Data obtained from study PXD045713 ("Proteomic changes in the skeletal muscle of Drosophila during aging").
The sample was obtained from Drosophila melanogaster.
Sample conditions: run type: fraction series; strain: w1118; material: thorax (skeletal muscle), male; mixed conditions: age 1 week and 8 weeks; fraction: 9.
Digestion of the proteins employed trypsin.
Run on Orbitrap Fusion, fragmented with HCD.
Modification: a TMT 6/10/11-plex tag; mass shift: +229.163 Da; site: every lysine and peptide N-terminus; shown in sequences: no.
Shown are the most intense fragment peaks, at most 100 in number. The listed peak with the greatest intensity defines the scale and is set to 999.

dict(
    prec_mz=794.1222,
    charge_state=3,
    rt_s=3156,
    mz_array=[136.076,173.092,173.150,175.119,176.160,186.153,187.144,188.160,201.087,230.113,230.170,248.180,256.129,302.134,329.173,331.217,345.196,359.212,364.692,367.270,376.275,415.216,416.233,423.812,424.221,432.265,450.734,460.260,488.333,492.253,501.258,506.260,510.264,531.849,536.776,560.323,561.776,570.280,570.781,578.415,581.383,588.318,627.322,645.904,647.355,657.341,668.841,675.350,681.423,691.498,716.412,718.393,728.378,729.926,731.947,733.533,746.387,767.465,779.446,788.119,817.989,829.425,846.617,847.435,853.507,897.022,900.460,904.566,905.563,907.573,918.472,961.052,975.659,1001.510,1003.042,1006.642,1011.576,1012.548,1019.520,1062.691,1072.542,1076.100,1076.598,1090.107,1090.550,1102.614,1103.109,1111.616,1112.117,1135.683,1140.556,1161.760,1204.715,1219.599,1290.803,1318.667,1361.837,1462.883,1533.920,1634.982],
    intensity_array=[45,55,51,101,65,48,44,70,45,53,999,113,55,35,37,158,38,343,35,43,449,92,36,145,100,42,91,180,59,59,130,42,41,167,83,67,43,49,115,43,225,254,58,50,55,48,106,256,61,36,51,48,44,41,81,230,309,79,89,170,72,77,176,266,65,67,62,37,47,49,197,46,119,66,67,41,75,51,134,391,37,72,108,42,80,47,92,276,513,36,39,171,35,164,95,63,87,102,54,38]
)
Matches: {"ETQSATATAEVSELKK": 0.99}
Modifications: only the fixed ones
Formula: C94[13C]12H181N22[15N]3O35
Precursor mass error: -0.7 ppm
Explained intensity: 68%
Source protein: Golgin-245 (Golgin245, Q9W1R3)
Position in protein: 1193-1208
Measured neutral mass: 2379.345 Da
Order not fixed by the main ion series: none
Peak labels:
ion	m/z
internal-AT	173.09
internal-AE	201.09
internal-TQ	230.11
whole tag	230.17
internal-TAE	302.13
a(1)	331.22
b(1)	359.21
y(2)++	367.27
y(1)	376.28
y(3)++	423.81
a(2)	432.27
b(2)	460.26
y(4)++	488.33
y(5)++	531.85
a(3)	560.32
y(6)++	581.38
b(3)	588.32
y(7)++	645.90
a(4)	647.36
b(4)-H2O	657.34
b(4)	675.35
y(8)++	681.42
a(5)	718.39
b(5)-H2O	728.38
y(9)++	731.95
y(2)	733.53
b(5)	746.39
y(10)++	767.47
p-H2O+++	788.12
y(11)++	817.99
b(6)-H2O	829.43
y(3)	846.62
b(6)	847.44
y(12)++	853.51
y(13)++	897.02
b(7)-H2O	900.46
b(7)	918.47
y(14)++	961.05
y(4)	975.66
b(8)-H2O	1001.51
b(15)++	1003.04
y(15)++	1011.58
b(8)	1019.52
y(5)	1062.69
b(9)-H2O	1072.54
b(9)	1090.55
y(6)	1161.76
b(10)	1219.60
y(7)	1290.80
b(11)	1318.67
y(8)	1361.84
y(9)	1462.88
y(10)	1533.92
y(11)	1634.98